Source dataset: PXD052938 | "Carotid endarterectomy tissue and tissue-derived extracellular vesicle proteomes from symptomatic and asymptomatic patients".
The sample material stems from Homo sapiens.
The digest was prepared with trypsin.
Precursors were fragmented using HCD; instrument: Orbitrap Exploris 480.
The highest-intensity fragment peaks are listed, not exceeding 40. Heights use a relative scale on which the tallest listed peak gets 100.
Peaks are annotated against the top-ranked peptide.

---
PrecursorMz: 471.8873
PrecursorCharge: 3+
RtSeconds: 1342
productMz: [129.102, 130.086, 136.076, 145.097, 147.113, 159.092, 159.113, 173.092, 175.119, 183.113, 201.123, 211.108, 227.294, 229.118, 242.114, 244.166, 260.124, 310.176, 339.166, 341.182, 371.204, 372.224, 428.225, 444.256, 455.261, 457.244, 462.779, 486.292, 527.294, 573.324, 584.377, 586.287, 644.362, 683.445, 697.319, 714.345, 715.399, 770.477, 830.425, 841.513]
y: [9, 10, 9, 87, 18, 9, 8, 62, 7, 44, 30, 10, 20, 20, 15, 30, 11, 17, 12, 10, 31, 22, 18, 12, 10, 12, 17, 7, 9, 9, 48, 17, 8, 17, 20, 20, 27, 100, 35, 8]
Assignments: y1 +K = 147.113, y2 +Y = 310.176, b4 = 428.225, b5 +V = 527.294, y1-H2O = 129.102, y1-NH3 = 130.086, y3-H2O^2 = 211.108, Imm-Y = 136.076, Imm-W = 159.092
Leading candidate: RAAEVWM[+15.9949]DEYK [90%]
Modified residues: oxidation on M7; Formula: C62H92N16O20S; Monoisotopic mass: 1412.6395 Da; Precursor mass error: +0.4 ppm; Explained intensity: 12%; Cleavages seen: 4 of 10; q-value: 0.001; Stretches of unproven order: R1-E4, W6-E9
Likely also present: IDAASPLEK (2+, m/z 472.26): b2 = 229.118, y4 = 486.292, y5 = 573.324, y6 = 644.362, y7 = 715.399, y8 = 830.425